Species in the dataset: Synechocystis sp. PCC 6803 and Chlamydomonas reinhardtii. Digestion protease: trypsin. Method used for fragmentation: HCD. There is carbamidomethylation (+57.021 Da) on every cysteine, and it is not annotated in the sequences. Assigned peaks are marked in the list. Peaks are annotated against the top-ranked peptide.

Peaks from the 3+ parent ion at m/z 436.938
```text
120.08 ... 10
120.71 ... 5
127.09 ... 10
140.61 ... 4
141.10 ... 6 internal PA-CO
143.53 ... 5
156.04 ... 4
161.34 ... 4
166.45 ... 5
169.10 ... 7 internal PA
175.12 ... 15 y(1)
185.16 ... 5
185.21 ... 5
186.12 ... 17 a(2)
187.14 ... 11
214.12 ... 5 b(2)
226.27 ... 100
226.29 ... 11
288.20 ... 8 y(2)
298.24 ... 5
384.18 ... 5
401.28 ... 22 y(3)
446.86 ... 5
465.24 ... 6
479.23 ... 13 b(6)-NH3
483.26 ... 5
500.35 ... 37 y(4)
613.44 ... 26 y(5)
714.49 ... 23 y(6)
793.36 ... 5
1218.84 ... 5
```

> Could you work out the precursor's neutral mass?
Take the m/z, subtract 1.00728, multiply what remains by 3, and you get 1307.792 Da.

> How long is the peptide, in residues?
Its length is 13 residues.

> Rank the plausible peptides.
NVGPAGVTIVIIR
ID confidence: 99%
Next best: n/a

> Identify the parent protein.
Phosphoserine aminotransferase (CHLRE_07g331550v5, A8IH03, Chlamydomonas reinhardtii), residues 239 to 251.

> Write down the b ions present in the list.
b2.